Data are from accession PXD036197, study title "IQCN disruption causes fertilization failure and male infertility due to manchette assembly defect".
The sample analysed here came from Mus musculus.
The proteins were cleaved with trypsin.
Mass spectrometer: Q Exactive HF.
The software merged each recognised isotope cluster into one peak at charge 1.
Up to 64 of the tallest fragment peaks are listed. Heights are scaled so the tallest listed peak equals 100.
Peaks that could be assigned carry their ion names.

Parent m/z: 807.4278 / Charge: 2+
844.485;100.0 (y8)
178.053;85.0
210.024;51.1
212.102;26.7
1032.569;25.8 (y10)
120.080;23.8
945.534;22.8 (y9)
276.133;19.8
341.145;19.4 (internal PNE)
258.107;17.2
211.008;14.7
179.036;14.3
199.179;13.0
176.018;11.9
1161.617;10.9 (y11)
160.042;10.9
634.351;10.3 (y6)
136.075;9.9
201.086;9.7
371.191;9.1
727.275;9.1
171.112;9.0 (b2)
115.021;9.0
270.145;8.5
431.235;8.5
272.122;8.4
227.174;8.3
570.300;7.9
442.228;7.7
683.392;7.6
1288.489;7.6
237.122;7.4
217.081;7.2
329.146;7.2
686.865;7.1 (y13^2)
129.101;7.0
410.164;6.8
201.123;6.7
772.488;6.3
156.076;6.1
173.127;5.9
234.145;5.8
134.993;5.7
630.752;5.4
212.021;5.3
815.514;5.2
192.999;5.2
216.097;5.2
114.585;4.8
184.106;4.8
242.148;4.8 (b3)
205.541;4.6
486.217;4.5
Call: IGAPNESTPISTGTLR [fairly high]
Precursor error: -0.6 ppm | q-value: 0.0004 | Protein: Protein STPG3 (Stpg3, A2RSX4) | Position in protein: 72-87 | Precursor neutral mass: 1612.841 Da